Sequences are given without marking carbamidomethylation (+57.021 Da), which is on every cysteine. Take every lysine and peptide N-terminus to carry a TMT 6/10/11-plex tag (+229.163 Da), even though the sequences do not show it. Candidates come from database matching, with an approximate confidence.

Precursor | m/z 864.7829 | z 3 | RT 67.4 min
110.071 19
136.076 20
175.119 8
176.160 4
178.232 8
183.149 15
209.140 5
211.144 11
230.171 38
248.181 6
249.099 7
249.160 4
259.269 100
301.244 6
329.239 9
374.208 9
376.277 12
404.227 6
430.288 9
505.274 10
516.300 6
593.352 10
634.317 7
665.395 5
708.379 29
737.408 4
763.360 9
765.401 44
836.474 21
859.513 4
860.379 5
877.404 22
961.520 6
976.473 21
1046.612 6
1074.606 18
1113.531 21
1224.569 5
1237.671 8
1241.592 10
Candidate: VTYN(deam)GVPIYIQHVNEETGTAR via the M+1 peak
Match probability: 90%
Modified residues: deamidation on N4 | Chemical formula: C112[13C]4H180N29[15N]O37 | Bonds covered: 17 of 20 | Protein match: Small, acid-soluble spore protein H (sspH, O31552)
Peak labels: [(110.071, "imm. H"), (136.076, "imm. Y"), (175.119, "y1"), (183.149, "internal-PI-CO"), (211.144, "internal-PI"), (230.171, "cleaved tag"), (301.244, "a1"), (329.239, "b1"), (374.208, "internal-PIY"), (404.227, "y4"), (430.288, "b2"), (505.274, "y5"), (593.352, "b3"), (634.317, "y6"), (708.379, "b4"), (737.408, "a5"), (763.360, "y7"), (765.401, "b5"), (860.379, "y8-NH3"), (877.404, "y8"), (961.520, "b7"), (976.473, "y9"), (1046.612, "a8"), (1074.606, "b8"), (1113.531, "y10"), (1224.569, "y11-NH3"), (1237.671, "b9"), (1241.592, "y11")]

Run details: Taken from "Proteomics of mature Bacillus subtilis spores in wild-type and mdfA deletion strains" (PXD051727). The sample analysed here came from Bacillus subtilis PY79. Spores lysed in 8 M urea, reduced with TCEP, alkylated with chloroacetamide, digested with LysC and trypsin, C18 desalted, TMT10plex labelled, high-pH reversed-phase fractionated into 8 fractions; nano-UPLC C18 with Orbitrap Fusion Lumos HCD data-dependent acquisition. Recorded for this sample: strain: PY79; material: mature spores; extract: high pH reversed-phase peptide fraction; fraction: 3. The digesting enzyme was trypsin.